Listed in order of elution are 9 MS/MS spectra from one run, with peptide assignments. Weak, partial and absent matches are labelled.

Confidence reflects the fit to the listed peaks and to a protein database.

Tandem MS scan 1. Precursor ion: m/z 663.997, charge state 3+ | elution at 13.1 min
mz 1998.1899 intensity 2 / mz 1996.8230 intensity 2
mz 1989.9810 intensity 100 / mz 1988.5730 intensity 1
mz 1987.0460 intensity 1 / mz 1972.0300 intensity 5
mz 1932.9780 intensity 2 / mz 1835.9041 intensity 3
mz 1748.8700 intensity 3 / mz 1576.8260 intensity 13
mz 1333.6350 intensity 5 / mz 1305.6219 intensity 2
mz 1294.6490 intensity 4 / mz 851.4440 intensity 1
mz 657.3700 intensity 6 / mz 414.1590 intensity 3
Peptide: no reliable match

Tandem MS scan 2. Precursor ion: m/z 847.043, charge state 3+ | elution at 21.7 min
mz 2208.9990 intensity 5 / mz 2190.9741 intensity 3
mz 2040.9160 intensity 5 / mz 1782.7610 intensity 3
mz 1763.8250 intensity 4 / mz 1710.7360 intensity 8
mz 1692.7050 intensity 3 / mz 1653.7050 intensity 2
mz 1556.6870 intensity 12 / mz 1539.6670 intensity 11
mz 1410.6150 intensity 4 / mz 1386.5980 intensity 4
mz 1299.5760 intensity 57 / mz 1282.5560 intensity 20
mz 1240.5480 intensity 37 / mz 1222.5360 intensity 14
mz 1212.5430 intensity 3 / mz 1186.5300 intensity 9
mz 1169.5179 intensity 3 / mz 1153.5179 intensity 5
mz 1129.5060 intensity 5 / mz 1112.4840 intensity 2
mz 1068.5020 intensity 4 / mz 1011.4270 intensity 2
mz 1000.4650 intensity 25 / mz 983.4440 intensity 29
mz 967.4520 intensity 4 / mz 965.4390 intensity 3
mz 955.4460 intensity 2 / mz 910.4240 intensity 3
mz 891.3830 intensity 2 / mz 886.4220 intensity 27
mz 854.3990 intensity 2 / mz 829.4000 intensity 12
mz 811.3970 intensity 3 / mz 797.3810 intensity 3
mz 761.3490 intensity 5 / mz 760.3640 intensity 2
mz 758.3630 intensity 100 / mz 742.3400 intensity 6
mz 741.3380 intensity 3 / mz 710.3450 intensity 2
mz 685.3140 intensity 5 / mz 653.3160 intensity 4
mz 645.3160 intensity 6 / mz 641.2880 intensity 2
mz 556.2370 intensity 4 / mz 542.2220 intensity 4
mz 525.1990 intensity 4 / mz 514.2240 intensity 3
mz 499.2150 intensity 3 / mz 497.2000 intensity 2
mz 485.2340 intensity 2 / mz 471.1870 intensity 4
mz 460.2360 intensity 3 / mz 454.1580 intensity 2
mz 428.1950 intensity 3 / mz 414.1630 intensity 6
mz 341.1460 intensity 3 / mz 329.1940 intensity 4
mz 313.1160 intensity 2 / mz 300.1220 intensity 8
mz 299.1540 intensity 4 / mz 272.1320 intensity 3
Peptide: GDTGPAGP(ox)KGEP(ox)GSP(ox)GENGAP(ox)GQMGPR
P(correct): 0.75
Not ruled out: anything else 0.25
Assignments:
| m/z | ion |
|---|---|
| 758.3630 | y7 |
| 1299.5760 | y13 |
| 1240.5480 | b14 |
| 983.4440 | b11 |
| 886.4220 | y9 |
| 1000.4650 | y10 |
| 1282.5560 | y13-NH3 |
| 1222.5360 | b14-H2O |
| 1556.6870 | y16 |
| 829.4000 | y8 |
| 1539.6670 | b17 |
| 1186.5300 | y12 |
| 300.1220 | GEP(ox) internal |
| 1710.7360 | b19 |
| 414.1630 | P(ox)GEN internal |
| 645.3160 | y6 |
| 1129.5060 | y11 |
| 1153.5179 | b13 |
| 2208.9990 | y23 |
| 2040.9160 | y21 |
| 471.1870 | P(ox)GENG internal |
| 556.2370 | b7 |
| 1386.5980 | y14 |
| 329.1940 | y3 |
| 542.2220 | P(ox)GENGA internal |
| 1410.6150 | b16 |
| 460.2360 | y4 |
| 1692.7050 | b19-H2O |
| 965.4390 | b11-H2O |
| 797.3810 | b9 |
| 2190.9741 | y23-H2O |
| 499.2150 | b6 |
| 741.3380 | y7-NH3 |
| 1653.7050 | b18 |
| 313.1160 | b4-H2O |
| 641.2880 | y13-H2O^2+ |
| 854.3990 | b10 |
| 1112.4840 | y11-NH3 |
| 955.4460 | a11 |
| 891.3830 | b20^2+ |

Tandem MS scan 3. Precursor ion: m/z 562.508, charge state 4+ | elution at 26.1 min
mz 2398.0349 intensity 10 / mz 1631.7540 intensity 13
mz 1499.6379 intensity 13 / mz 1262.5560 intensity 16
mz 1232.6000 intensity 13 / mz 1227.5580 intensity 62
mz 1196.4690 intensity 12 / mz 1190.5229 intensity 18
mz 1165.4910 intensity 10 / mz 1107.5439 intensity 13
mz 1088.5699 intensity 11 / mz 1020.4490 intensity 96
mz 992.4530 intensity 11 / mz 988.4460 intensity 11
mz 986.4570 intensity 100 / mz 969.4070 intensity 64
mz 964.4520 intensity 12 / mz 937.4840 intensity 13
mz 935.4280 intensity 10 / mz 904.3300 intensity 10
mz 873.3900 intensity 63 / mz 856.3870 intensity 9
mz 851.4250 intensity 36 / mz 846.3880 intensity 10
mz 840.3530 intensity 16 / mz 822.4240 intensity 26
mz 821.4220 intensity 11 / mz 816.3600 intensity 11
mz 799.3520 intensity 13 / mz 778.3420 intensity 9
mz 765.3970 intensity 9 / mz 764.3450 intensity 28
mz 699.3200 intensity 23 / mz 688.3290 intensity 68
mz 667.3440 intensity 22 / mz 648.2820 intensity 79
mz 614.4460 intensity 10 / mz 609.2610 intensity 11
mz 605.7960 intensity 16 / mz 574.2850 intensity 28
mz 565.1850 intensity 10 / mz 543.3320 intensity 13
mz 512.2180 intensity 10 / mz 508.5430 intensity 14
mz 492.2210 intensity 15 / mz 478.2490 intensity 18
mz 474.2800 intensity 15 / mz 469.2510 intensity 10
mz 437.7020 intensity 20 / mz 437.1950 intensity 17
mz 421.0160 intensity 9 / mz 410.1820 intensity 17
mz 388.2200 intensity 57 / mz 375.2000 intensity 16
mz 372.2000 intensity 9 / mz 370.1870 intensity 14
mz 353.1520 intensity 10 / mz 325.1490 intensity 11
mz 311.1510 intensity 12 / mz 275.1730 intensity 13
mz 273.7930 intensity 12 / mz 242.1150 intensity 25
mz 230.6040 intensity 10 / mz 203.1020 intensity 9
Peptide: GEHGPP(ox)GPAGFP(ox)GAP(ox)GQNGEP(ox)GAK
P(correct): 0.35
Not ruled out: anything else 0.65
Assignments:
| m/z | ion |
|---|---|
| 986.4570 | y10 |
| 1020.4490 | b11 |
| 648.2820 | b7 |
| 688.3290 | y7 |
| 873.3900 | b10 |
| 1227.5580 | y13 |
| 388.2200 | y4 |
| 574.2850 | y6 |
| 242.1150 | P(ox)GA internal |
| 1190.5229 | b13 |
| 437.1950 | b10^2+ |
| 799.3520 | y8-NH3 |
| 275.1730 | y3 |
| 816.3600 | b9 |
| 325.1490 | GPP(ox)G internal |
| 230.6040 | b5-H2O^2+ |
| 856.3870 | y9-NH3 |

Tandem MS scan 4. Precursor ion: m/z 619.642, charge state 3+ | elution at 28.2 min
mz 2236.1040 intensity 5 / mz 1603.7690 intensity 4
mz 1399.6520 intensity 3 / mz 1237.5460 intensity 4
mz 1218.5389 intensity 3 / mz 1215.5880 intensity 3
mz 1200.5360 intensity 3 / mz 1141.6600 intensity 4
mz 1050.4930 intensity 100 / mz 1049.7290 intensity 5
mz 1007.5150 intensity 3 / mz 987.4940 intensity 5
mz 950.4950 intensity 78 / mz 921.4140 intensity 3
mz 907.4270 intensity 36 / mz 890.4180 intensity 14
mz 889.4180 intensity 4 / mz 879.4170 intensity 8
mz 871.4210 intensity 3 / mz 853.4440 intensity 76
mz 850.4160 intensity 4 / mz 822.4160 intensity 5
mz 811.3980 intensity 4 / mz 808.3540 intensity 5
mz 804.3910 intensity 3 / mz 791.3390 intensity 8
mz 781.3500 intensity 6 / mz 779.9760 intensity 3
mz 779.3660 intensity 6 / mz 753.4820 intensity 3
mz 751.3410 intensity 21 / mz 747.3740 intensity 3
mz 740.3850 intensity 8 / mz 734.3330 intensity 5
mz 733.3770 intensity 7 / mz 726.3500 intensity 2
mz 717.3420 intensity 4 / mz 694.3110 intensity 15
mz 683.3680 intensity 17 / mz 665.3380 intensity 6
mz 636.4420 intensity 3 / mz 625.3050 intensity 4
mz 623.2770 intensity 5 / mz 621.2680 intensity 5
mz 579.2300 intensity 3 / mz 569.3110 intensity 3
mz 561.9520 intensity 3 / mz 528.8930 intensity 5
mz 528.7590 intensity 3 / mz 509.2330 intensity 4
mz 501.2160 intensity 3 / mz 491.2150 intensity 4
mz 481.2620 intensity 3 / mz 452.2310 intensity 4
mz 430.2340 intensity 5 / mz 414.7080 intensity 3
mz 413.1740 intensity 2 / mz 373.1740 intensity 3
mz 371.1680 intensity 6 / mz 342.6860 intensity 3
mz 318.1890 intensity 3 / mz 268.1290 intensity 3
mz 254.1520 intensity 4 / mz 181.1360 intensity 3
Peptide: VGPP(ox)GPSGNAGPP(ox)GP(ox)P(ox)GPVGK
P(correct): 0.35
Not ruled out: VGPP(ox)GPSGNAGPP(ox)GPP(ox)GP(ox)VGK 0.35; anything else 0.30
Assignments under the best match:
| m/z | ion |
|---|---|
| 950.4950 | y10 |
| 853.4440 | y9 |
| 907.4270 | b11 |
| 683.3680 | y7 |
| 890.4180 | b11-NH3 |
| 740.3850 | y8 |
| 879.4170 | y20^2+ |
| 665.3380 | b8 |
| 779.3660 | b9 |
| 625.3050 | y14^2+ |
| 889.4180 | b11-H2O |
| 850.4160 | b10 |
| 1603.7690 | y18 |
| 717.3420 | y16^2+ |
| 254.1520 | b3 |
| 509.2330 | PP(ox)GPSG internal |
| 1007.5150 | y11 |
| 268.1290 | GPP(ox) internal |

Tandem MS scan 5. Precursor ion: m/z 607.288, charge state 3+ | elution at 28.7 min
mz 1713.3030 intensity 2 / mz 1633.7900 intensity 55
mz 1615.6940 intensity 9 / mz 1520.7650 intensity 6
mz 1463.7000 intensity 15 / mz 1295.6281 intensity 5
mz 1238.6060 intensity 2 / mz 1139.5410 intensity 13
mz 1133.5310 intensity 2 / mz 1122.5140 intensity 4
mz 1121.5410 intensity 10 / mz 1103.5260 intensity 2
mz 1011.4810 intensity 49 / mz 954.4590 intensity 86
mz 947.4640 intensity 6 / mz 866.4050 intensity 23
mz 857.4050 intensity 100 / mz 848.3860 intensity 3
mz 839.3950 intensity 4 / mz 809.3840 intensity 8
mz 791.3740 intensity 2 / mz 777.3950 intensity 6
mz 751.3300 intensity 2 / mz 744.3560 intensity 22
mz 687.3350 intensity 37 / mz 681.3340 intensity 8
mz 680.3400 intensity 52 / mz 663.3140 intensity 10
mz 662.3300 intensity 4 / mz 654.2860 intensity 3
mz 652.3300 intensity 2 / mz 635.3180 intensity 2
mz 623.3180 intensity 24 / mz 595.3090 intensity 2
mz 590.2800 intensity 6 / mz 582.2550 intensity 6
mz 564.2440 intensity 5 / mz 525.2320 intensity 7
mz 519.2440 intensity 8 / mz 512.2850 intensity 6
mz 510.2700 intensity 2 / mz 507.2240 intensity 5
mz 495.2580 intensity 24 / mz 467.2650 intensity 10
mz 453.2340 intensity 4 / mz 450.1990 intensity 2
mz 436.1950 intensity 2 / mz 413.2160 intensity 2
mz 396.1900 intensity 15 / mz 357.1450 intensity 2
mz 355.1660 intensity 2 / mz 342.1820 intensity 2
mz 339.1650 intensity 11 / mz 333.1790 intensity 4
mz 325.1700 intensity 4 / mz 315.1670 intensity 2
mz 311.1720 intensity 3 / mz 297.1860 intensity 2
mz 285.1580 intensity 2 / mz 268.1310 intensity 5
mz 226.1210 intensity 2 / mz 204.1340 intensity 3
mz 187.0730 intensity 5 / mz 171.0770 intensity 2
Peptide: GEP(ox)GPAGVQGPP(ox)GPAGEEGK
P(correct): 0.70
Not ruled out: anything else 0.30
Assignments:
| m/z | ion |
|---|---|
| 857.4050 | y9 |
| 954.4590 | y10 |
| 1633.7900 | y18 |
| 1011.4810 | y11 |
| 687.3350 | y7 |
| 495.2580 | P(ox)GPAGV internal |
| 866.4050 | b10 |
| 744.3560 | y8 |
| 396.1900 | QGPP(ox) internal |
| 1139.5410 | y12 |
| 663.3140 | b8-H2O |
| 519.2440 | y5 |
| 809.3840 | b9 |
| 525.2320 | b6 |
| 582.2550 | b7 |
| 590.2800 | y6 |
| 507.2240 | b6-H2O |
| 187.0730 | b2 |
| 268.1310 | P(ox)GP internal |
| 1295.6281 | y14 |
| 564.2440 | b7-H2O |
| 1122.5140 | y12-NH3 |
| 333.1790 | y3 |
| 839.3950 | y9-H2O |
| 204.1340 | y2 |
| 171.0770 | P(ox)G internal |
| 510.2700 | PAGVQG internal |
| 1238.6060 | y13 |
| 342.1820 | GVQG internal |
| 357.1450 | b4 |
| 355.1660 | PAGE internal |
| 226.1210 | GPA internal |
| 1133.5310 | b13 |
| 791.3740 | b9-H2O |
| 285.1580 | GVQ internal |
| 315.1670 | y3-H2O |

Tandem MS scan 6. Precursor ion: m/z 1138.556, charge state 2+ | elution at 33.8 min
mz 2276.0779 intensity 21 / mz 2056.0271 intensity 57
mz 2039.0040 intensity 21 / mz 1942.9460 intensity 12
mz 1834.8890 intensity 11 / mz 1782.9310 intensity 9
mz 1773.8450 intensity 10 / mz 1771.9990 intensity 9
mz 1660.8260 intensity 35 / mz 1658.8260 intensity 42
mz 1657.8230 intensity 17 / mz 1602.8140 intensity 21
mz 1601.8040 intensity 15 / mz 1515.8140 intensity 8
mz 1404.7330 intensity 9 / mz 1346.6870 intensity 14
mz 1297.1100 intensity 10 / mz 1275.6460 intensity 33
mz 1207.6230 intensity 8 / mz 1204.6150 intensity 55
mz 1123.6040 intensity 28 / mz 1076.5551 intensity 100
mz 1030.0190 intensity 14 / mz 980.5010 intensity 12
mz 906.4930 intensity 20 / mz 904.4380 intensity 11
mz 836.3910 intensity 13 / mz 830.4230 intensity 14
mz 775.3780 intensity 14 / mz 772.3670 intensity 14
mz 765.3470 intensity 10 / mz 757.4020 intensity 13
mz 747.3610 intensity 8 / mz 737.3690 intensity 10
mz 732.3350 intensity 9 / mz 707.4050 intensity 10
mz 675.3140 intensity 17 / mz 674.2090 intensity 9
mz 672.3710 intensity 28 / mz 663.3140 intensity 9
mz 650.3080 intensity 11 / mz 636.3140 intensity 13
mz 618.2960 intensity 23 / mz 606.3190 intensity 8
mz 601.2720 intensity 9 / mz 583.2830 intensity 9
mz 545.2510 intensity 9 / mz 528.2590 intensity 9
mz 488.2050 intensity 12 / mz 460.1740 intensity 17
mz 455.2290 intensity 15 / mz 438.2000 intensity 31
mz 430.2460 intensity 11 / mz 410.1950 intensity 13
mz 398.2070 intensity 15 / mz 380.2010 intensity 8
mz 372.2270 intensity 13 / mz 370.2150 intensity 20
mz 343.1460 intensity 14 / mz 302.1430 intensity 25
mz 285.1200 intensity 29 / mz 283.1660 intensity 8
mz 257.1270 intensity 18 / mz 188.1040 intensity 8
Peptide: GYP(ox)GNIGPTGAAGAP(ox)GPHGSVGPAGK
P(correct): 0.35
Not ruled out: anything else 0.65
Assignments:
| m/z | ion |
|---|---|
| 1076.5551 | y12 |
| 2056.0271 | y24 |
| 1204.6150 | y14 |
| 1658.8260 | y20 |
| 1275.6460 | y15 |
| 285.1200 | P(ox)GN internal |
| 672.3710 | y8 |
| 618.2960 | b6 |
| 1602.8140 | y19 iso1 |
| 2039.0040 | y24-NH3 |
| 906.4930 | y10 |
| 257.1270 | GAAG internal |
| 675.3140 | b7 |
| 1601.8040 | y19 |
| 455.2290 | P(ox)GNIG internal |
| 398.2070 | P(ox)GNI internal |
| 772.3670 | b8 |
| 1346.6870 | y16 |
| 372.2270 | y4 |
| 601.2720 | b6-NH3 |

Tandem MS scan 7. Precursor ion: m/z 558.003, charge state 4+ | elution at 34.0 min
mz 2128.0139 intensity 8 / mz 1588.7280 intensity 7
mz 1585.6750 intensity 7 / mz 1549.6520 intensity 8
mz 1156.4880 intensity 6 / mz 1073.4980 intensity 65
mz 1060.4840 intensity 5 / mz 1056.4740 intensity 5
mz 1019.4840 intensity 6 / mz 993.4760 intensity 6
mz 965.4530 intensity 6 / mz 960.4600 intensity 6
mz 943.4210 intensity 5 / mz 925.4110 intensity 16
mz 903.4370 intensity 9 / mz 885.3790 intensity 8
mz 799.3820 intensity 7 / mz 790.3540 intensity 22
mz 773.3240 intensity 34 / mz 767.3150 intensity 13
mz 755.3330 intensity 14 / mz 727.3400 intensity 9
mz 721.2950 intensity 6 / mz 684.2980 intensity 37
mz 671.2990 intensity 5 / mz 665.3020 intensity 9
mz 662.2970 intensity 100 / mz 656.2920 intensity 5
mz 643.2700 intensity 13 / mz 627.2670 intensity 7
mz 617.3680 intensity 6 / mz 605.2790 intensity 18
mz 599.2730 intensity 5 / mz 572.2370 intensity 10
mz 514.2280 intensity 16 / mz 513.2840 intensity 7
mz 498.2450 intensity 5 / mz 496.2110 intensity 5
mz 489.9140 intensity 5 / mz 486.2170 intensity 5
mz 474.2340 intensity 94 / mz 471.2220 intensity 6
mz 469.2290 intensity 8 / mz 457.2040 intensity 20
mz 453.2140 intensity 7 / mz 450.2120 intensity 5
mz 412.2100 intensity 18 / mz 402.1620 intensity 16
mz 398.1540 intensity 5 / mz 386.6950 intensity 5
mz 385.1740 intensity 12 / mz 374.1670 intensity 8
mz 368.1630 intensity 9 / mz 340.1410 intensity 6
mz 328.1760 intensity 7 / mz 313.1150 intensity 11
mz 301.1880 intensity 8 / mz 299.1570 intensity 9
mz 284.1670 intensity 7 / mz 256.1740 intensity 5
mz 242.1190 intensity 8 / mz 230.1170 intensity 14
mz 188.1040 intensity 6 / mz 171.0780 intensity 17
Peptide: GDTGAP(ox)GAP(ox)GSQGAP(ox)GLQGMP(ox)GER
P(correct): 0.40
Not ruled out: anything else 0.60
Assignments:
| m/z | ion |
|---|---|
| 662.2970 | y6 |
| 474.2340 | y4 |
| 1073.4980 | y10 |
| 773.3240 | y7-NH3 |
| 790.3540 | y7 |
| 457.2040 | y4-NH3 |
| 605.2790 | y5 |
| 171.0780 | P(ox)G internal |
| 514.2280 | P(ox)GSQGA internal |
| 402.1620 | b5 |
| 643.2700 | b8 |
| 313.1150 | b4-H2O |
| 572.2370 | b7 |
| 903.4370 | y8 |
| 374.1670 | a5 |
| 1156.4880 | b14 |
| 960.4600 | y9 |
| 943.4210 | y9-NH3 |
| 1056.4740 | y10-NH3 |

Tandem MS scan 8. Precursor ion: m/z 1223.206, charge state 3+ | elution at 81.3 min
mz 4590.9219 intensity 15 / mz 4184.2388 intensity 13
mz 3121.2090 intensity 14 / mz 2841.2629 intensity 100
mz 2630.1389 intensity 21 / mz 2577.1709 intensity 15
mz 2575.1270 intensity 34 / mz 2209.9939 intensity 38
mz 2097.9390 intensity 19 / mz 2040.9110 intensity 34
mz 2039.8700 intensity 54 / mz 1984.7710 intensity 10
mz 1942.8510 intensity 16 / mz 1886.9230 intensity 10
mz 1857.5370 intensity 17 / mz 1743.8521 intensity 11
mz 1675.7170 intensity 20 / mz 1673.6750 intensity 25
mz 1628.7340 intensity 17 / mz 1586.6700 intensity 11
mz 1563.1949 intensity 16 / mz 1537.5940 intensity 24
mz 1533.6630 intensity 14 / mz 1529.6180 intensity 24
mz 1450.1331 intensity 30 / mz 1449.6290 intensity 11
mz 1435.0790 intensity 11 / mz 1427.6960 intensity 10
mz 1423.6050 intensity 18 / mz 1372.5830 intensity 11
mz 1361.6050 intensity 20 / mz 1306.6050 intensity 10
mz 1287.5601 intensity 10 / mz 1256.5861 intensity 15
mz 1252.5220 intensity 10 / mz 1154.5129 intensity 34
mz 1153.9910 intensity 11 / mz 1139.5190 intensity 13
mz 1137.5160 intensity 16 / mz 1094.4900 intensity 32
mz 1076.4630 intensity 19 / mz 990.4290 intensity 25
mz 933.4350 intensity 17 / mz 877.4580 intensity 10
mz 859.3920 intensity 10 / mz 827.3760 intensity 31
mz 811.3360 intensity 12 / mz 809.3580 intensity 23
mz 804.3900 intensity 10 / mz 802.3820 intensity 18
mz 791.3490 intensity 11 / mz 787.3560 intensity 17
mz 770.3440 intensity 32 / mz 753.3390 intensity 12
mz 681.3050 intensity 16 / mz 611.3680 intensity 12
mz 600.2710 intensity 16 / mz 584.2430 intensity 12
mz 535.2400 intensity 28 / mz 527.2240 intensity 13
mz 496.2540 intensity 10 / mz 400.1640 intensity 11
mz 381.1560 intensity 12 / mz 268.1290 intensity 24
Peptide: GSQGSQGPAGPP(ox)GPP(ox)GPP(ox)GPP(ox)GVSGGGYDFGFEGDFYR
P(correct): 0.30
Not ruled out: anything else 0.70
Assignments:
| m/z | ion |
|---|---|
| 2841.2629 | y28 |
| 2039.8700 | y19 |
| 770.3440 | b9 |
| 1094.4900 | b13 |
| 827.3760 | b10 |
| 1450.1331 | y29^2+ iso1 |
| 1673.6750 | y15 |
| 990.4290 | y8 |
| 268.1290 | GPP(ox) internal |
| 1529.6180 | y13 |
| 809.3580 | b10-H2O |
| 1361.6050 | b16 |
| 1076.4630 | b13-H2O |
| 1628.7340 | b19 |
| 1942.8510 | y18 |
| 600.2710 | y4 |
| 681.3050 | b8-H2O |
| 1137.5160 | y9 |
| 1533.6630 | y31^2+ |
| 527.2240 | b6-H2O |
| 584.2430 | b7-H2O |
| 1449.6290 | y29^2+ |
| 1372.5830 | y27^2+ |
| 1153.9910 | y22^2+ |
| 1586.6700 | y14 |
| 1252.5220 | y10 |
| 1287.5601 | y25^2+ |

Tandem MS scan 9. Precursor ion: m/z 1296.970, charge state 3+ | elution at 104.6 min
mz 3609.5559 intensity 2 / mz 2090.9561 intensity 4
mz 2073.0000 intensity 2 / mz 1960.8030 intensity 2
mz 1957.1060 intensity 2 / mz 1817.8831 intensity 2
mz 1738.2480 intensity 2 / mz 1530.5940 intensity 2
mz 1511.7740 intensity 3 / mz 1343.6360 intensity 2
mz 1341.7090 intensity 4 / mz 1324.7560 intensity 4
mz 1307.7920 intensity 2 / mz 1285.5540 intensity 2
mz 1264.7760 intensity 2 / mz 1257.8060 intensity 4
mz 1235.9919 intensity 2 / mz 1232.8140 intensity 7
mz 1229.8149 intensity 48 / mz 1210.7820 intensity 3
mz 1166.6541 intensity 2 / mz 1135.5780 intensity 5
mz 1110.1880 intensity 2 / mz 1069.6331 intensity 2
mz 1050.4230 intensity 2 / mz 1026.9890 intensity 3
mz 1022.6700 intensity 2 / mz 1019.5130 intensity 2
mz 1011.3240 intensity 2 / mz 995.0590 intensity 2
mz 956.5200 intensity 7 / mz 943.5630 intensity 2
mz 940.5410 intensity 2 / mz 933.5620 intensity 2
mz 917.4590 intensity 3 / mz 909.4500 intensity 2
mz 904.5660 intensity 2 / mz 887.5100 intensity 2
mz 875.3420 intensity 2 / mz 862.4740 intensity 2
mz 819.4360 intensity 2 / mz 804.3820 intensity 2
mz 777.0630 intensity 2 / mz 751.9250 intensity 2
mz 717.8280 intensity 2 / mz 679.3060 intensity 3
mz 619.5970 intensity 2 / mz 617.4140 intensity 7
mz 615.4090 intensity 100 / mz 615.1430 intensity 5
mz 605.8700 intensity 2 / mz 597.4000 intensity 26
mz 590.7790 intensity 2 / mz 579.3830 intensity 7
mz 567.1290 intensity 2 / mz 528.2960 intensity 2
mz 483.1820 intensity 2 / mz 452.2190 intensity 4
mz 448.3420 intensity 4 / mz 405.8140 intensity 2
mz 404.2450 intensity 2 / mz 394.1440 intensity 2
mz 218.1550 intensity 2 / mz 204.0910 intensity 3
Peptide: GGEEPLPEGLFWLLVTGQM(ox)PTEEQVSWLSQEWAK with an M+1 precursor
P(correct): 0.30
Not ruled out: LHSNPDPKTFVFDYVAGM(ox)DTTQVLGTENLFFQLK 0.05; anything else 0.65
Assignments under the best match:
| m/z | ion |
|---|---|
| 1511.7740 | y25^2+ |
| 1817.8831 | y15 |
| 909.4500 | y15^2+ |

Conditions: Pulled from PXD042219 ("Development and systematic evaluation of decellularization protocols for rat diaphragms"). The sample was taken from Rattus norvegicus. The proteins had been digested by trypsin. Instrument for these spectra: impact II.